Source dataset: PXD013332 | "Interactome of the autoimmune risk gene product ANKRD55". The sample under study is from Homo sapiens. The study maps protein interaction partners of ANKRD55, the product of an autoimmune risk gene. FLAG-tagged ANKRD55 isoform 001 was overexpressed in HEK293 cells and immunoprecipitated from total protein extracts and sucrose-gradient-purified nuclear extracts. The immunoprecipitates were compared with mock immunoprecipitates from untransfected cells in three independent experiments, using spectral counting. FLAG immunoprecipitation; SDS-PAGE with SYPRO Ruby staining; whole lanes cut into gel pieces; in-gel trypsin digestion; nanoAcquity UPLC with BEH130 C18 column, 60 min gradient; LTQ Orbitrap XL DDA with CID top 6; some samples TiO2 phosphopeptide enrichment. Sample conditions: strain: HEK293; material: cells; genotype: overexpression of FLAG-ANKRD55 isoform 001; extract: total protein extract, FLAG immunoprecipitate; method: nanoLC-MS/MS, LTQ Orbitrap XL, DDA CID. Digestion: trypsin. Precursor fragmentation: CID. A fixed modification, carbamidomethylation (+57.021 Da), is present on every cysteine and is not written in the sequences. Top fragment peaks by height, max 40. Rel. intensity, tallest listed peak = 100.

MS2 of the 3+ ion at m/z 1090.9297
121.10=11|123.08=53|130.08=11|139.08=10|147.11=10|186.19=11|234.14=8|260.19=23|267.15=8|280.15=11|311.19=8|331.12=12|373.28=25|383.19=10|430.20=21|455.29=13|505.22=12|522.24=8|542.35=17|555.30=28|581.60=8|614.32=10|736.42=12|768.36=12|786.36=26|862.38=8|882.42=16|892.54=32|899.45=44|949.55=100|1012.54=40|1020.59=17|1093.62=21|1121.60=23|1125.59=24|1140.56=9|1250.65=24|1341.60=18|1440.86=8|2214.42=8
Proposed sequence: SENVQDLLLLDVTPLSLGIETAGGVM[Dioxidation]TVLIK, 40%
Annotated peaks:
121.10=11 "n/a"|123.08=53 "n/a"|130.08=11 "y1-NH3"|139.08=10 "n/a"|147.11=10 "y1"|186.19=11 "n/a"|234.14=8 "n/a"|260.19=23 "n/a"|267.15=8 "n/a"|280.15=11 "n/a"|311.19=8 "n/a"|331.12=12 "b3"|373.28=25 "y3"|383.19=10 "n/a"|430.20=21 "b4"|455.29=13 "int DLLL"|505.22=12 "n/a"|522.24=8 "n/a"|542.35=17 "n/a"|555.30=28 "n/a"|581.60=8 "n/a"|614.32=10 "n/a"|736.42=12 "y6"|768.36=12 "b7-H2O"|786.36=26 "b7"|862.38=8 "n/a"|882.42=16 "b8-NH3"|892.54=32 "n/a"|899.45=44 "b8"|949.55=100 "y9"|1012.54=40 "b9"|1020.59=17 "y10"|1093.62=21 "n/a"|1121.60=23 "y11"|1125.59=24 "n/a"|1140.56=9 "n/a"|1250.65=24 "y12"|1341.60=18 "n/a"|1440.86=8 "n/a"|2214.42=8 "n/a"